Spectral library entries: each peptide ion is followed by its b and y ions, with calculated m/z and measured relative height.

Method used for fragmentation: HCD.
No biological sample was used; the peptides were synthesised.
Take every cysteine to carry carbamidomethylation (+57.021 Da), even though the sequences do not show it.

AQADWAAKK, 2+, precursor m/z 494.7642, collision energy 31
147.113 27 y1
200.103 53 b2
271.140 8 b3
275.208 11 y2
346.245 7 y3
386.167 6 b4
395.216 3 y7²⁺
417.282 9 y4
459.246 9 y8²⁺
603.361 21 y5
718.388 23 y6
789.425 100 y7

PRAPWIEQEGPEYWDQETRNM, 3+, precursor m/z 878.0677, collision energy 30
150.058 13 y1
254.161 20 b2
304.669 5 b5²⁺
325.198 15 b3
361.211 5 b6²⁺
420.202 19 y3
425.732 11 b7²⁺
447.193 9 y7²⁺
489.761 15 b8²⁺
521.250 40 y4
554.283 10 b9²⁺
582.793 10 b10²⁺
608.330 50 b5
631.320 10 b11²⁺
650.293 29 y5
695.841 27 b12²⁺
721.414 66 b6
734.812 22 y11²⁺
777.373 12 b13²⁺
778.351 59 y6
850.457 61 b7
870.412 6 b14²⁺
893.378 100 y7
927.926 8 b15²⁺
978.516 31 b8
1079.458 84 y8
1107.558 43 b9
1164.580 47 b10
1242.521 44 y9
1371.563 9 y10
1390.675 17 b12
1468.616 18 y11
1525.638 21 y12
1553.738 10 b13
1654.680 7 y13

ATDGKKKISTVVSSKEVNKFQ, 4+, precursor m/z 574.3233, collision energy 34
147.076 100 y1
173.092 38 b2
288.119 3 b3
294.145 50 y2
318.179 1 y5²⁺
345.140 3 b4
365.216 6 b7²⁺
421.758 19 b8²⁺
422.240 22 y3
446.748 12 y7²⁺
465.274 11 b9²⁺
473.235 6 b5
490.264 12 y8²⁺
515.798 13 b10²⁺
533.780 21 y9²⁺
536.283 37 y4
553.981 5 b16³⁺
565.332 29 b11²⁺
583.314 34 y10²⁺
587.004 4 b17³⁺
601.330 10 b6
608.019 3 y16³⁺
614.867 14 b12²⁺
632.848 8 y11²⁺
635.351 33 y5
658.383 14 b13²⁺
669.725 8 y18³⁺
683.372 10 y12²⁺
701.899 10 b14²⁺
708.067 16 y19³⁺
726.888 17 y13²⁺
729.425 9 b7
741.750 6 y20³⁺
764.394 28 y6
765.946 6 b15²⁺
783.430 4 y14²⁺
830.467 4 b16²⁺
842.509 9 b8
847.478 3 y15²⁺
892.489 7 y7
911.525 4 y16²⁺
979.521 7 y8
1066.553 15 y9
1165.621 6 y10

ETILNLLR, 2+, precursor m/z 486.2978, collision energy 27
175.119 12 y1
231.098 13 b2
288.203 17 y2
314.711 8 y5²⁺
344.182 4 b3
371.253 6 y6²⁺
401.287 27 y3
515.330 100 y4
628.414 98 y5
741.498 41 y6
842.546 3 y7

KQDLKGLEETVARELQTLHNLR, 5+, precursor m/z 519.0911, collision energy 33
175.119 26 y1
270.156 41 y4²⁺
288.203 11 y2
326.698 13 y5²⁺
372.188 37 b3
377.222 9 y6²⁺
402.246 46 y3
485.272 24 b4
497.793 7 y8²⁺
517.630 11 y13³⁺
539.305 100 y4
560.644 15 y14³⁺
562.315 11 y9²⁺
570.984 7 b15³⁺
603.659 26 y15³⁺
613.671 13 b16³⁺
640.365 7 y10²⁺
641.353 22 y16³⁺
647.353 9 b17³⁺
652.389 26 y5
660.360 31 y17³⁺
675.884 28 y11²⁺
703.059 20 y18³⁺
725.418 28 y12²⁺
740.753 7 y19³⁺
753.437 24 y6
775.942 41 y13²⁺
799.431 11 b14²⁺
840.463 41 y14²⁺
904.984 41 y15²⁺

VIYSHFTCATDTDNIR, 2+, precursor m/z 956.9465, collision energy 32
175.119 37 y1
213.160 41 b2
288.203 6 y2
376.223 11 b3
402.246 45 y3
463.255 6 b4
517.273 5 y4
600.314 25 b5
618.321 56 y5
725.823 48 y12²⁺
733.348 15 y6
747.382 26 b6
756.327 1 b13²⁺
769.339 26 y13²⁺
834.395 23 y7
848.430 9 b7
850.870 42 y14²⁺
905.432 25 y8
907.412 15 y15²⁺
1008.461 3 b8
1065.463 40 y9
1079.498 4 b9
1166.511 100 y10
1180.546 2 b10
1295.573 11 b11
1313.579 83 y11
1450.638 21 y12
1511.647 3 b13
1537.670 14 y13
1625.690 2 b14
1700.733 7 y14

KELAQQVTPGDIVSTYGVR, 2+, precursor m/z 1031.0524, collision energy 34
175.119 19 y1
258.145 8 b2
274.187 2 y2
331.209 7 y3
371.229 18 b3
442.266 15 b4
494.272 6 y4
570.325 13 b5
582.306 3 y11²⁺
595.320 4 y5
682.352 18 y6
698.383 12 b6
781.420 9 y7
797.452 16 b7
894.504 39 y8
898.499 12 b8
1009.531 5 y9
1066.553 8 y10
1163.605 100 y11
1167.600 2 b11
1264.653 50 y12
1363.722 24 y13
1491.780 8 y14

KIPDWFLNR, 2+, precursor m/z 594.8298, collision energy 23
242.186 24 b2
454.266 3 b4
474.240 40 y7²⁺
530.782 13 y8²⁺
549.314 1 y4
735.394 8 y5
850.421 2 y6
947.473 100 y7
1060.557 5 y8